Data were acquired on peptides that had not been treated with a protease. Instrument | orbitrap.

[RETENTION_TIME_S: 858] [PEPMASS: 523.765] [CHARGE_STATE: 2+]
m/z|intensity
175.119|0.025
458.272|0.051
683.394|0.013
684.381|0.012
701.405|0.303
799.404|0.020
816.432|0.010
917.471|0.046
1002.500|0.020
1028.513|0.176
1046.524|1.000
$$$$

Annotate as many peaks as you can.
175.12 is y(1) +R; 458.27 is y(4) +PVS; 701.41 is y(6) +SR; 816.43 is y(7) +D; 683.39 is y(6)-H2O; 684.38 is y(6)-NH3; 799.40 is y(7)-NH3; 1046.52 is prec

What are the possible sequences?
ETDSRPVSR
P(correct): 90%
Close rivals: ETDEQRLR - 10%

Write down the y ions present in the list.
y1, y4, y6 and y7.